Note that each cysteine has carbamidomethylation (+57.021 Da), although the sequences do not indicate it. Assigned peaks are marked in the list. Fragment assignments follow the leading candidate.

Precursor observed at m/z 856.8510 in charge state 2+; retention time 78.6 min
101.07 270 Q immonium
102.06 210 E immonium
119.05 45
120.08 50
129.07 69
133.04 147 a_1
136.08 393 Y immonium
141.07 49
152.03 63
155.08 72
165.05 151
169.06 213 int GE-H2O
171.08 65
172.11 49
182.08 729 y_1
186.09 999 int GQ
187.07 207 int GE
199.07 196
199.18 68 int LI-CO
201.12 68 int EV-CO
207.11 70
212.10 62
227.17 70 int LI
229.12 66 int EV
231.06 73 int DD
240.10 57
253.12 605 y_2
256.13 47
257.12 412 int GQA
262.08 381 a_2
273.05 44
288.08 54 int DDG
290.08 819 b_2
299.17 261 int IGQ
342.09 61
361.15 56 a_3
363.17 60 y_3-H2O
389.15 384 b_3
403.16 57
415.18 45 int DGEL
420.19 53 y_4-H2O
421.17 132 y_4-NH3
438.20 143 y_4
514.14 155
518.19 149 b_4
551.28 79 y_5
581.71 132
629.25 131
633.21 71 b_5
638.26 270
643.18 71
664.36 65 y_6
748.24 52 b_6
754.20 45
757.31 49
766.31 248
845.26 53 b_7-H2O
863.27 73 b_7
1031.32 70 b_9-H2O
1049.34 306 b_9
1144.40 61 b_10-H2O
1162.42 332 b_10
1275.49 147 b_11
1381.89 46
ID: CEVEDDDGELIGQAY
Certainty: 99%
Elemental formula: C70H105N17O31S; Share of listed intensity explained: 78%; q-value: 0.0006; Residues whose order the peaks leave open: C1-E2, G8-E9, G12-Q13

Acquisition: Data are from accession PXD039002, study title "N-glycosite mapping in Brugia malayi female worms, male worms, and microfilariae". The analysed material came from Brugia malayi. The digestion used trypsin. For these measurements the instrument was Q Exactive and fragmentation was done by HCD.